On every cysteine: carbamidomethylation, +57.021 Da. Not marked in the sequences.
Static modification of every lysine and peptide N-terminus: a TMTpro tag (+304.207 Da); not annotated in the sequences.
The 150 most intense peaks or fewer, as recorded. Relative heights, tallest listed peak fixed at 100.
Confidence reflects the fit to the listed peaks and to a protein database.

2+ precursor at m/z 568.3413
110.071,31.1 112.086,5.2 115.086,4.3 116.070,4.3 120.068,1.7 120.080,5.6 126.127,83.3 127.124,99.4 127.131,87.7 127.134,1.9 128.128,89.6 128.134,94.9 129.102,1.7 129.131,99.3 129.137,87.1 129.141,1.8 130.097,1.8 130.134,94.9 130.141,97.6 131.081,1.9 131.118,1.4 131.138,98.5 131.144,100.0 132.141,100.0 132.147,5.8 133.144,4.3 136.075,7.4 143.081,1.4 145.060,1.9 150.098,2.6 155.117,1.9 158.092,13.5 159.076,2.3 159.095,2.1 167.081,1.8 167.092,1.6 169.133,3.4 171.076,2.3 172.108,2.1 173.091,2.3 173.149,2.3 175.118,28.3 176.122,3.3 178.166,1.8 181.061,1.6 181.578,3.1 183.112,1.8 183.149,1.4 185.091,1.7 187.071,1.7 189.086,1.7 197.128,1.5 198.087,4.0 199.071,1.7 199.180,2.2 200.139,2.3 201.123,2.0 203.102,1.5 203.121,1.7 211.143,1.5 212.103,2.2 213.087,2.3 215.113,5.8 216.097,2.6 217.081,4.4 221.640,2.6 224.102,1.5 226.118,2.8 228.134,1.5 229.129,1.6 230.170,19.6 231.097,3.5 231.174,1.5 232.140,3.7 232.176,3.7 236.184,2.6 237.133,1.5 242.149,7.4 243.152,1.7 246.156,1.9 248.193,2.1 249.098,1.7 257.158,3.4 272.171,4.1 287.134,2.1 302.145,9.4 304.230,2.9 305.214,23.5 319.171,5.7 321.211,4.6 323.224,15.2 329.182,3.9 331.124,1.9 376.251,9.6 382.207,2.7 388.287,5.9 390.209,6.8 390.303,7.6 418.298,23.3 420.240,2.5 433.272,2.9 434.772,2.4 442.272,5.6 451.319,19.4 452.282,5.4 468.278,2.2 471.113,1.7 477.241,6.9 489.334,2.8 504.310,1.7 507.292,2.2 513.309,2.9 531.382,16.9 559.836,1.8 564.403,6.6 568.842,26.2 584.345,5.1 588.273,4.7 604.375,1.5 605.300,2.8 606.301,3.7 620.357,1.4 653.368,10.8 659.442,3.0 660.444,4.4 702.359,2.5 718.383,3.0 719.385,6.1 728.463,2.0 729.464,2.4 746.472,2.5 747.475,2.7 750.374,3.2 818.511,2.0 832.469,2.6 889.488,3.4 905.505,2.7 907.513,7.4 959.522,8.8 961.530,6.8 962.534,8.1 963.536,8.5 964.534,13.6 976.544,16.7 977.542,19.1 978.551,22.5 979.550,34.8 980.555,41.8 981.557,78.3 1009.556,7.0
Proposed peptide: LLQSASGR
Estimated probability: 99%
Modifications: only the fixed ones; Calculated monoisotopic mass: 1134.6682 Da; Precursor mass error: -0.1 ppm; Backbone bonds with an ion: 7 of 7; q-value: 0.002; Protein: Midasin (Mdn1, A2ANY6); Location: 2205-2212; Species: Mus musculus; Order not fixed by the main ion series: none
Explained peaks: [(175.118, "y1"), (232.140, "y2"), (319.171, "y3"), (390.209, "y4"), (477.241, "y5"), (605.300, "y6"), (718.383, "y7"), (418.298, "b1"), (531.382, "b2"), (659.442, "b3"), (746.472, "b4"), (158.092, "y1-NH3"), (215.113, "y2-NH3"), (302.145, "y3-NH3"), (588.273, "y6-NH3"), (728.463, "b4-H2O"), (390.303, "a1"), (112.086, "immonium R-NH3"), (305.214, "tag ion"), (126.127, "reporter"), (127.124, "reporter"), (127.131, "reporter"), (127.134, "reporter"), (128.128, "reporter"), (128.134, "reporter"), (129.131, "reporter"), (129.137, "reporter"), (129.141, "reporter"), (130.134, "reporter"), (130.141, "reporter"), (131.138, "reporter"), (131.144, "reporter"), (132.141, "reporter"), (132.147, "reporter"), (133.144, "reporter"), (159.095, "y1-NH3 isotope"), (176.122, "y1 isotope")]

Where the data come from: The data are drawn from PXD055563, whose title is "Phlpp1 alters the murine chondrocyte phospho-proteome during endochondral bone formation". Species sampled: Mus musculus. The sample: material: chondrocytes; extract: total protein (unenriched); fraction: 12. The proteins underwent trypsin digestion. Data acquired on Orbitrap Fusion Lumos.